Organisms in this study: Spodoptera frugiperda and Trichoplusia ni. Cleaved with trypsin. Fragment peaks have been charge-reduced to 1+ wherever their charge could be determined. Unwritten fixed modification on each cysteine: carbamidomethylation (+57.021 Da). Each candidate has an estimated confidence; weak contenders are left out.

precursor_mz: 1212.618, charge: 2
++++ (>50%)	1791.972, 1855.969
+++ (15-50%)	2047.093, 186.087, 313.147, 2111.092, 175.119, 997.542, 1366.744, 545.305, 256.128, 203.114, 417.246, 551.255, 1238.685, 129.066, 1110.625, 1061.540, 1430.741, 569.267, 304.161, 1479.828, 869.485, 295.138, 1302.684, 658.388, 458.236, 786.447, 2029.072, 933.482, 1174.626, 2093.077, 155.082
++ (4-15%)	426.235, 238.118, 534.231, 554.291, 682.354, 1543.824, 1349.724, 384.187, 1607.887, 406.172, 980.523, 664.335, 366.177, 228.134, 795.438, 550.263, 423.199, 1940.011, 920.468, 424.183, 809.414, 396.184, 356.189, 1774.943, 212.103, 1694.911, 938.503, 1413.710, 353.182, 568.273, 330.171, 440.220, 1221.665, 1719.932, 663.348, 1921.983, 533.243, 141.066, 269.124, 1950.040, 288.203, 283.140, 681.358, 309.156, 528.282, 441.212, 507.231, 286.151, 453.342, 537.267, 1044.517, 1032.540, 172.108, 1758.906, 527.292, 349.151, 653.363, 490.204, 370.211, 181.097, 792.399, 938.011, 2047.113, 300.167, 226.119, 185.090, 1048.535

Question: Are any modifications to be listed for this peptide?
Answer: Yes, the peptide has oxidation on M16.

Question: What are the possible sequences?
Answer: GAGQPGTPSQLQQLQM(ox)QLQLER (99%)

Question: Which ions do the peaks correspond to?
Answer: 129.066 = b2, 175.119 = y1, 186.087 = b3, 238.118 = int(PGT-H2O), 256.128 = int(PGT), 283.140 = int(GQP), 286.151 = y2-H2O, 304.161 = y2, 353.182 = int(PGTP), 370.211 = int(QLQ), 384.187 = int(QPGT), 417.246 = y3, 426.235 = int(PSQL), 527.292 = y4-H2O, 528.282 = y4-NH3, 545.305 = y4, 551.255 = b7-H2O, 554.291 = int(PSQLQ), 568.273 = int(PGTPSQ), 569.267 = b7, 658.388 = y5, 682.354 = int(PSQLQQ), 786.447 = y6, 869.485 = y7-CH4SO, 933.482 = y7, 997.542 = y8-CH4SO, 1044.517 = y8-NH3, 1061.540 = y8, 1110.625 = y9-CH4SO, 1174.626 = y9, 1238.685 = y10-CH4SO, 1302.684 = y10, 1366.744 = y11-CH4SO, 1413.710 = y11-NH3, 1430.741 = y11, 1479.828 = y12-CH4SO, 1543.824 = y12, 1607.887 = y13-CH4SO, 1694.911 = y14-CH4SO, 1758.906 = y14, 1791.972 = y15-CH4SO, 1855.969 = y15, 1950.040 = y17-CH4SO, 2047.093 = y18-CH4SO, 2093.077 = y18-H2O, 2111.092 = y18

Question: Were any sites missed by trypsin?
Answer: No.

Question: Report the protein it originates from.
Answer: RING-type E3 ubiquitin transferase (LOC118277852, A0A9R0F1Z8, Spodoptera frugiperda), residues 212 to 233 (other genes whose proteins hold it: 2).

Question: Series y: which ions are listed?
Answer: y1, y2, y3, y4, y5, y6, y7, y8, y9, y10, y11, y12, y14, y15 and y18.

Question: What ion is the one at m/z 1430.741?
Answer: The signal at m/z 1430.741 corresponds to y11, namely the last 11 residues (QQLQMQLQLER), charge 1+.